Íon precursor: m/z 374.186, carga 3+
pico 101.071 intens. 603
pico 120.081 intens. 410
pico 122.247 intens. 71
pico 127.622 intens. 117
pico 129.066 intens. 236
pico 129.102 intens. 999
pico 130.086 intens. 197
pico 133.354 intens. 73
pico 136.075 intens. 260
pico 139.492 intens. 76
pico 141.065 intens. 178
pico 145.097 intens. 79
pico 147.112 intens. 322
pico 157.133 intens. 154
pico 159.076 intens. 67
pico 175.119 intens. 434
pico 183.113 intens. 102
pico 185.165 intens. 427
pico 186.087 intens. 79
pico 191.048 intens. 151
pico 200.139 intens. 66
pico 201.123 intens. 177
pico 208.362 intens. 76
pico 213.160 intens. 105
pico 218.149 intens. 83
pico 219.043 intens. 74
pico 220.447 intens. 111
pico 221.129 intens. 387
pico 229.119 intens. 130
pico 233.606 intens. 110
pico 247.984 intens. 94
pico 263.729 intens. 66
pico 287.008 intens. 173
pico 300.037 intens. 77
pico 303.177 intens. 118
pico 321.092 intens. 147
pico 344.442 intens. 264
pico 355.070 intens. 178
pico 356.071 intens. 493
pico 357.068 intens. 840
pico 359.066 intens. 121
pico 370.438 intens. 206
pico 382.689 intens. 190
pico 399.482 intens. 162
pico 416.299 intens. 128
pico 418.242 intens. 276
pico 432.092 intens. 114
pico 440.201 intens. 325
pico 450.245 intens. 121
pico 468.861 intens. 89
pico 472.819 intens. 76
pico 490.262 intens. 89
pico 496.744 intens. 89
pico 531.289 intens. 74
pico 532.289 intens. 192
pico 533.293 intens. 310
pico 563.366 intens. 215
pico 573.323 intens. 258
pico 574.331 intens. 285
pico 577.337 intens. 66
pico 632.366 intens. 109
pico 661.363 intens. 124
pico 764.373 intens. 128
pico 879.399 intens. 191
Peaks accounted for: 175.119 y1 +R, 418.242 y3 +KD, 574.331 y5 +GV, 661.363 y6 +S, 764.373 y7 +C, 382.689 y7 2+, 879.399 y8 +D, 440.201 y8 2+, 496.744 y9 2+ +L, 129.066 b2 +GA, 101.071 a2
Top hit: GALDCSGVKDR
Estimated probability: 99%
Alternative assignments: -
Mods: none
Calculated monoisotopic mass: 1119.5343 Da
Matched intensity: 23%
Bond coverage: 7 of 10
Source protein: Small ribosomal subunit protein uS12 (rpsL, P0A7S5)
Measured neutral mass: 1119.536 Da

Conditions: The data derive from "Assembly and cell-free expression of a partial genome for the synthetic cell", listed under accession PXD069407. A multicistronic plasmid carrying several genes relevant to a synthetic cell, forming a partial minimal genome, was expressed in the recombinant PURE cell-free system. Protease used: trypsin. Source instrument: Q Exactive.